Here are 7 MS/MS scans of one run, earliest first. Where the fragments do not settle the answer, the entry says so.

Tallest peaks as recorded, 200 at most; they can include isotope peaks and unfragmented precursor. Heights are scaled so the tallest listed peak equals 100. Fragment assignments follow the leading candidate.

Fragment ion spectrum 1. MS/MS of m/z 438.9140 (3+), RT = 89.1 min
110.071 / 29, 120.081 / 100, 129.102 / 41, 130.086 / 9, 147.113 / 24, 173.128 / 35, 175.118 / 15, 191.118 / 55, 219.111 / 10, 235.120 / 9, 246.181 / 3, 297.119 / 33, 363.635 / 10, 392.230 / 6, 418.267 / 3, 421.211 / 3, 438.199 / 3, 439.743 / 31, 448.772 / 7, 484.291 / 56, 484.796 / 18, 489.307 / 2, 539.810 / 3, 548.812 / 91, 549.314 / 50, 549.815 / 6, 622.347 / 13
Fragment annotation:
y1	175.118
y7++	392.230
y8++	448.772
y9++	484.291
y10++	548.812
y11++	622.347
b2	219.111
y10-H2O++	539.810
a2	191.118
imm. F	120.081
y9++ 13C	484.796
y10++ 13C	549.314
y10++ 13C2	549.815
Likeliest peptide: AFEALGVRPAQR 99%
Modified residues: none | Precursor error: -0.2 ppm | Explained intensity: 65% | Bond coverage: 6 of 11 | Species: Pseudomonas putida | Residues the ladder does not order: G6-Q11

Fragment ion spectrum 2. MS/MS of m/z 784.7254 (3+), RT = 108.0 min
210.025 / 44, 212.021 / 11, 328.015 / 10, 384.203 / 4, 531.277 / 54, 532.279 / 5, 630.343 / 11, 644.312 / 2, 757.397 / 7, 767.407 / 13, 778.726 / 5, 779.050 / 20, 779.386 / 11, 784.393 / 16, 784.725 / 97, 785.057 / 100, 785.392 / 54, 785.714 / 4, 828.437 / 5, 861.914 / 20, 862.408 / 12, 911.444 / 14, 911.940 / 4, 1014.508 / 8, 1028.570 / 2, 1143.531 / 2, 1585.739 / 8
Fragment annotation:
y5	531.277
y6	630.343
y7	767.407
y7++	384.203
b5	644.312
b6	757.397
b7	828.437
b9	1014.508
b10	1143.531
b15	1585.739
b16++	861.914
b17++	911.444
precursor-H2O+++	778.726
precursor-NH3+++	779.050
precursor+++	784.725
y5 13C	532.279
precursor-NH3+++ 13C	779.386
precursor+++ 13C	785.057
precursor+++ 13C2	785.392
b16++ 13C	862.408
b17++ 13C	911.940
Likeliest peptide: IRNEMLAGEEGGNTLHVPTGEK 90%
Modified residues: none | Precursor error: +0.2 ppm | Explained intensity: 84% | Bond coverage: 8 of 21 | Species: Pseudomonas putida | Residues the ladder does not order: I1-M5, G8-E9, G11-L15, P18-K22

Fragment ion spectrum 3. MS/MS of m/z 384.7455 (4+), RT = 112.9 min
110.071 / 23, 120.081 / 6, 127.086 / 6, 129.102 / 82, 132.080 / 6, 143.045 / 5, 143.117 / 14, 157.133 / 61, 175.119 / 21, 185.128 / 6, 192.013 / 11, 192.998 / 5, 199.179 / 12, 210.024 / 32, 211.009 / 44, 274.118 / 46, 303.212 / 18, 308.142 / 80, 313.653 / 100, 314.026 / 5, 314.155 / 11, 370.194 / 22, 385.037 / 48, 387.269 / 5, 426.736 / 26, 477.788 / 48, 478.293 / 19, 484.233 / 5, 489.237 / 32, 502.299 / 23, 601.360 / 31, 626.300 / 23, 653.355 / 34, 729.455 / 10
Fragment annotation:
y1	175.119
y3	387.269
y4	502.299
y5	601.360
y6	729.455
y8++	477.788
b2	185.128
a2	157.133
y8++ 13C	478.293
Likeliest peptide: LAGIKVPQKVDVIR 99%
Modified residues: none | Precursor error: -2.0 ppm | Explained intensity: 24% | Bond coverage: 7 of 13 | Species: Pseudomonas putida | Residues the ladder does not order: L1-A2, G3-V6, P7-Q8, V12-I13

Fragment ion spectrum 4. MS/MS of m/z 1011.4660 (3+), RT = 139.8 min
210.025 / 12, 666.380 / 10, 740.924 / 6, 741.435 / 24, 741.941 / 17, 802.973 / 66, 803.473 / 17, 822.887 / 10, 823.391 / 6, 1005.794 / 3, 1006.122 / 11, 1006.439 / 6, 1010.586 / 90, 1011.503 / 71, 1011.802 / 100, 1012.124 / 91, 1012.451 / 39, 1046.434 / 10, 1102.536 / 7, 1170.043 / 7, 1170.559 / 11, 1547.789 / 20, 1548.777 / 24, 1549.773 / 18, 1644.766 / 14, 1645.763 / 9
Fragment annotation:
y10	1102.536
y15	1644.766
y15++	822.887
b9	1046.434
precursor-NH3+++	1005.794
y15++ 13C	823.391
y15 13C	1645.763
Likeliest peptide: HGNSMQDYILTQPDDSKGNVNNGSVWR 60%; or none of these 40%

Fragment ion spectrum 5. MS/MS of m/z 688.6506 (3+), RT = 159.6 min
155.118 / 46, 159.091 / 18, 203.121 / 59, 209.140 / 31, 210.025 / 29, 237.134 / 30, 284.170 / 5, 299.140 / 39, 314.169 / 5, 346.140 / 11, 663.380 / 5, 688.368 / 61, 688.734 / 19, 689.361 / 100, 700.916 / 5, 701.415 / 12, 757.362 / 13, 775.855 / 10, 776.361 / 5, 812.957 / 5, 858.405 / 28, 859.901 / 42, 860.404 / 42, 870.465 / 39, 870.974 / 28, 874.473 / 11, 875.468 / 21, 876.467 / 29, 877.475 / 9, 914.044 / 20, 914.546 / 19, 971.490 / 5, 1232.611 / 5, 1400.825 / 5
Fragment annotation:
y2	284.170
y6	757.362
y7	858.405
y8	971.490
y11	1232.611
y14++	775.855
y16++	859.901
b3	346.140
a2	203.121
int AIE	314.169
y14++ 13C	776.361
y16++ 13C	860.404
Likeliest peptide: VMDPAC[Carbamidomethyl]GTGGFLTC[Carbamidomethyl]AIEHK 90%
Modified residues: carbamidomethylation on C6 and carbamidomethylation on C14 | Precursor error: +1.2 ppm | Explained intensity: 28% | Bond coverage: 7 of 18 | Species: Pseudomonas putida | Residues the ladder does not order: V1-D3, P4-A5, C6-T8, G9-F11, C14-E17, H18-K19

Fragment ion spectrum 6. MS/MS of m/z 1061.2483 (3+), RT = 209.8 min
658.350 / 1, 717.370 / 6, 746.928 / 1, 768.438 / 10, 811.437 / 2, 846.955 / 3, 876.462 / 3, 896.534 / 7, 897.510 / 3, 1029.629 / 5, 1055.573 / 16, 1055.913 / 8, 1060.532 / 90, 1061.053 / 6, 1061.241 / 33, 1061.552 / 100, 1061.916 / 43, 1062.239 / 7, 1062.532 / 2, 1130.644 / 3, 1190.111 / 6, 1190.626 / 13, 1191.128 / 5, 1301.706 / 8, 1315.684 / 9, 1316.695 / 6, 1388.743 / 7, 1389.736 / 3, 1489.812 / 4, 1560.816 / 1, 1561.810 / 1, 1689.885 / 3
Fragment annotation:
y11	1029.629
y12	1130.644
y14	1301.706
y15	1388.743
y16	1489.812
y17	1560.816
y18	1689.885
b7	768.438
b8	896.534
b14++	746.928
b15++	811.437
b16++	846.955
y7-NH3	658.350
precursor-NH3+++	1055.573
precursor+++	1061.241
precursor-NH3+++ 13C	1055.913
y15 13C	1389.736
y17 13C	1561.810
Likeliest peptide: AELRGQIKPGDTLIEATSGNTGIALAMAAAIK 90%
Modified residues: none | Precursor error: +1.7 ppm | Explained intensity: 28% | Bond coverage: 9 of 31 | Species: Pseudomonas putida | Residues the ladder does not order: A1-I7, P9-I14, G19-N20, G22-K32

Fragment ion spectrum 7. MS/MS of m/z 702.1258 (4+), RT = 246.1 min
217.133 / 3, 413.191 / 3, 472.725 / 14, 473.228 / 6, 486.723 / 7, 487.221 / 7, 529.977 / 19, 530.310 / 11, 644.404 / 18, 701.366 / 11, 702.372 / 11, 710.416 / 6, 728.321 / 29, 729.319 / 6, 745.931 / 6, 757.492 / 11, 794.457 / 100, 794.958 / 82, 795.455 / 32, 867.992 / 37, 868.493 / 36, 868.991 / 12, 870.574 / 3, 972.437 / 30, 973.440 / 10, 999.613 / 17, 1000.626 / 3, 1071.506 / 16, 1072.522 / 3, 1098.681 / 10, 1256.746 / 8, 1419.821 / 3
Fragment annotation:
y6	644.404
y7	757.492
y8	870.574
y9	999.613
y10	1098.681
y12	1256.746
y13	1419.821
y13++	710.416
y14++	745.931
y15++	794.457
y15+++	529.977
y16++	867.992
b5	487.221
b8	728.321
b9++	413.191
b10	972.437
b10++	486.723
b11	1071.506
b21-H2O++	1072.522
y15+++ 13C	530.310
b8 13C	729.319
y15++ 13C	794.958
y15++ 13C2	795.455
y16++ 13C	868.493
y16++ 13C2	868.991
b10 13C	973.440
y9 13C	1000.626
Likeliest peptide: ADGKDPSGPFVFPAYSAVELIAQGIKK 99%
Modified residues: none | Precursor error: -0.3 ppm | Explained intensity: 92% | Bond coverage: 14 of 26 | Species: Pseudomonas putida | Residues the ladder does not order: A1-D5, P6-G8, S16-A17, A22-K27

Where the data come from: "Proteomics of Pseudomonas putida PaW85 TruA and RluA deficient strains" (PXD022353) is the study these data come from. Sample from Pseudomonas putida KT2440. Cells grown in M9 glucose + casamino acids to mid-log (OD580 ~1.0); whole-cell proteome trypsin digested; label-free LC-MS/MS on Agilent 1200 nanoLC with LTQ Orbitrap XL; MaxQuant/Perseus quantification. Conditions of this sample: strain: PaW85 (KT2440 isogenic); material: whole cells; genotype: wild type; medium: M9 glucose + casamino acids; time: mid-log phase. Peptides were produced with trypsin as the protease. Instrument: LTQ Orbitrap XL.